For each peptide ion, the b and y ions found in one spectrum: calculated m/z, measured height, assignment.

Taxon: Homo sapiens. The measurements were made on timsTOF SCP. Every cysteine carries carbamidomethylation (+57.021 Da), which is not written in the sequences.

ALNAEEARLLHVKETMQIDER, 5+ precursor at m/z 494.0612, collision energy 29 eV
299.171	495	b3
304.162	742	y2
419.188	699	y3
511.235	380	y8(2+)
532.273	999	y4
660.331	690	y5
723.415	362	b13(2+)
838.460	416	b15(2+)
1021.462	416	y8

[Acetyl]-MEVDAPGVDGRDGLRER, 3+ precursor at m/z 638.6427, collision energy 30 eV
303.101	302	b2
304.162	286	y2
315.688	380	y5(2+)
451.252	260	y7(2+)
460.263	224	y3
479.762	775	y8(2+)
517.196	364	b4
537.276	437	y9(2+)
586.810	375	y10(2+)
588.233	354	b5
615.321	999	y11(2+)
630.368	187	y5
663.847	432	y12(2+)
699.366	432	y13(2+)
745.395	224	y6
756.879	853	y14(2+)
806.414	380	y15(2+)
870.935	317	y16(2+)

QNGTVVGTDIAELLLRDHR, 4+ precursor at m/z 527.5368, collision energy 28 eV
312.178	929	y2
500.246	190	b5
526.304	899	y8(2+)
561.823	619	y9(2+)
618.365	899	y10(2+)
675.878	659	y11(2+)
726.402	579	y12(2+)
754.913	999	y13(2+)
872.411	529	b9

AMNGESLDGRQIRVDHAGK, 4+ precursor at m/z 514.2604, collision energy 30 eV
412.230	999	y4
590.339	465	y10(2+)
618.850	590	y11(2+)
626.326	243	y6
676.363	354	y12(2+)
776.421	340	y14(2+)
782.427	69	y7
869.453	715	y16(2+)
926.475	243	y17(2+)
1023.569	173	y9

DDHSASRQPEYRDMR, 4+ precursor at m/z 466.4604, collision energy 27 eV
289.147	850	y4(2+)
306.159	744	y2
370.679	999	y5(2+)
385.165	379	b7(2+)
421.186	465	y3
435.200	292	y6(2+)
483.727	490	y7(2+)
547.756	62	y8(2+)
562.242	633	b10(2+)
669.323	298	y10(2+)
721.824	149	b12(2+)
740.351	478	y5

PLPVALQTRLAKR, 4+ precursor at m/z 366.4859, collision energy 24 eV
303.214	612	y2
322.222	596	y5(2+)
374.251	572	y3
436.775	999	y7(2+)
487.335	500	y4
528.835	508	y9(2+)

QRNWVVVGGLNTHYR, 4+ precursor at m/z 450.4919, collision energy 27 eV
285.167	615	b2
338.182	626	y2
345.670	922	y5(2+)
399.210	472	b3
402.212	527	y6(2+)
459.233	812	y8(2+)
475.241	999	y3
498.772	790	b9(2+)
558.301	889	y10(2+)
576.289	692	y4
585.289	527	b4
684.358	285	b5
690.332	736	y5
783.426	198	b6
803.416	220	y6
917.459	241	y8